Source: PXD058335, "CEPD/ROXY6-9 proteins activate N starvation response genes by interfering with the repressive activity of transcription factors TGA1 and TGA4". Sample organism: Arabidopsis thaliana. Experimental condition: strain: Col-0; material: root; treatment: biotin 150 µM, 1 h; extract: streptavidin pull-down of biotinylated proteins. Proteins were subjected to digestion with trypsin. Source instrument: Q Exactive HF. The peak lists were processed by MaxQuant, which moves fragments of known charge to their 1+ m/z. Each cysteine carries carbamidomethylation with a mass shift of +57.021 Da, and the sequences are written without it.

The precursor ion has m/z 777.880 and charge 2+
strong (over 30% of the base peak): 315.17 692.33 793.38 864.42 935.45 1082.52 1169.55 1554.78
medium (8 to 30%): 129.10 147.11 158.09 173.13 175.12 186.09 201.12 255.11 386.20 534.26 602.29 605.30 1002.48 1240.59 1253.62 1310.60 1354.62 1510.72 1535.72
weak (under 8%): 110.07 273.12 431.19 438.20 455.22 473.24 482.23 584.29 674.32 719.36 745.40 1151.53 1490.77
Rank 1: SLNASFAATSANSASR
P(correct): 99%
PTMs: none
Elemental formula: C63H103N21O25
Monoisotopic mass: 1553.7434 Da
Bond coverage: 11 of 15
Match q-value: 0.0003
Measured neutral mass: 1553.745 Da
Residues whose order the peaks leave open: S1-L2, N12-S15
Ions assigned: 175.12 = y1, 534.26 = y5, 605.30 = y6, 692.33 = y7, 793.38 = y8, 864.42 = y9, 935.45 = y10, 1082.52 = y11, 1169.55 = y12, 1240.59 = y13, 1354.62 = y14, 201.12 = b2, 315.17 = b3, 386.20 = b4, 473.24 = b5, 158.09 = y1-NH3, 1151.53 = y12-H2O, 455.22 = b5-H2O, 602.29 = b6-H2O, 173.13 = a2, 186.09 = internal-NA, 255.11 = internal-NAS-H2O, 273.12 = internal-NAS